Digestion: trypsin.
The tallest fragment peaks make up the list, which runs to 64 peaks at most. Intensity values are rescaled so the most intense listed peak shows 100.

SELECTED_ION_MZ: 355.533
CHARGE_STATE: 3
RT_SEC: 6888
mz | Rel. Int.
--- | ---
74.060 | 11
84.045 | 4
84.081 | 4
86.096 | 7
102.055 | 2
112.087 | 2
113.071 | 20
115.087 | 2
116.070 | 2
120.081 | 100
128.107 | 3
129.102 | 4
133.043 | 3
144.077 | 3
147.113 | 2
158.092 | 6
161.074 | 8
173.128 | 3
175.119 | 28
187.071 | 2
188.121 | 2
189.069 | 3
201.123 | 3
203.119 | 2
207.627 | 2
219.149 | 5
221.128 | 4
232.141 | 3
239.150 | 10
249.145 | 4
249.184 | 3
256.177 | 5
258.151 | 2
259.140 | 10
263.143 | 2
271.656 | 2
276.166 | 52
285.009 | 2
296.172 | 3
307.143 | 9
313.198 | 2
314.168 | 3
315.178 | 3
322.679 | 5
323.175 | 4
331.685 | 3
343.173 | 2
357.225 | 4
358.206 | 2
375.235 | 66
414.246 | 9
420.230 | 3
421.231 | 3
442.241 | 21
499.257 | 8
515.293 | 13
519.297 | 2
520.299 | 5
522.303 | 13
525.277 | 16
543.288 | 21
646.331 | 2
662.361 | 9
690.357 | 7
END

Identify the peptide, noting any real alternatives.
VRGETFVTR
Confidence: 99%

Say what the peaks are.
175.12 y1, 276.17 y2, 375.24 y3, 188.12 y3++, 522.30 y4, 256.18 b2, 313.20 b3, 442.24 b4, 543.29 b5, 690.36 b6, 158.09 y1-NH3, 259.14 y2-NH3, 357.23 y3-H2O, 358.21 y3-NH3, 239.15 b2-NH3, 120.08 b2-NH3++, 296.17 b3-NH3, 525.28 b5-H2O, 263.14 b5-H2O++, 414.25 a4, 515.29 a5, 662.36 a6, 173.13 VT-CO internal, 187.07 GE internal, 201.12 VT internal, 343.17 RGE internal, 74.06 Imm-T, 84.05 Imm-E-H2O, 102.06 Imm-E, 112.09 Imm-R-NH3

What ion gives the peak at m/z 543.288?
m/z 543.288 = b5; the first 5 residues (VRGET), charge 1+.

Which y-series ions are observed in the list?
y1, y2, y3 and y4.

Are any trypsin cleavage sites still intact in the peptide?
The sequence shows 1: after R2.

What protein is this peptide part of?
GDP-mannose 4,6-dehydratase (gmd, A0ABD6HI03, Helicobacter pylori), residues 193 to 201.